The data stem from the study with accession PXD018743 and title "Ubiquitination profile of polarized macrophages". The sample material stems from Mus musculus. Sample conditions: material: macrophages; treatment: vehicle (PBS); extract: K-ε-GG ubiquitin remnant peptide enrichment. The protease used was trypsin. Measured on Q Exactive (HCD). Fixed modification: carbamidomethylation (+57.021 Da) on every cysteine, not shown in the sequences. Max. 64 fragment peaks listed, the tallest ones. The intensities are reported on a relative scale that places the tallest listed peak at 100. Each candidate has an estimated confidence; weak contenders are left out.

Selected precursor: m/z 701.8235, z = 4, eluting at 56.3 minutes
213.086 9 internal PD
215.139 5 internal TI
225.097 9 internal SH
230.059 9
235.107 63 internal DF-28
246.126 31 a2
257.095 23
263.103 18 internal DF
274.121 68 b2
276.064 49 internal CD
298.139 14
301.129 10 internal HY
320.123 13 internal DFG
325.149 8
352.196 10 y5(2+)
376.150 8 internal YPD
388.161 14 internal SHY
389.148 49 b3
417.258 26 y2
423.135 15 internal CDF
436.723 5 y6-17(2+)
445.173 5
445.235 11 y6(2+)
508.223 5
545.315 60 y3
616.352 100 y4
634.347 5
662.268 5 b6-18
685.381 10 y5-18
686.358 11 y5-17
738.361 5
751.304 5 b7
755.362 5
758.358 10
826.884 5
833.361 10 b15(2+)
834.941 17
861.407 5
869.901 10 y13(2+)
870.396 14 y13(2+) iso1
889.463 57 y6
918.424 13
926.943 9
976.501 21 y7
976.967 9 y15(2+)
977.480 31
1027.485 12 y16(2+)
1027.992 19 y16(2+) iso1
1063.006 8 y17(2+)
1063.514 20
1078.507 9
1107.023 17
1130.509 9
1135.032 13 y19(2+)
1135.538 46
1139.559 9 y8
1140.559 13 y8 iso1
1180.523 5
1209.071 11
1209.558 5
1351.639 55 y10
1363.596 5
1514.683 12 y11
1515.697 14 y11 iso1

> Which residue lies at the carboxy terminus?
Arginine, R.

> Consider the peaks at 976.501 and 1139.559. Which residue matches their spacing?
For a gap of 163.058, the match is tyrosine (Y), with residue mass 163.063.

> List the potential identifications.
  LCDFGSATTISHYPDYSWSAQK(gg)R (very strong, 99%)

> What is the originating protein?
Cyclin-G-associated kinase (Gak, Q99KY4), residues 189 to 211.

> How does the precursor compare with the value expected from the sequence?
Using the theoretical m/z of 701.8238, one obtains an error of -0.4 ppm.

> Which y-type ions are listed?
y2, y3, y4, y5, y6, y7, y8, y10, y11, y13, y15, y16, y17 and y19.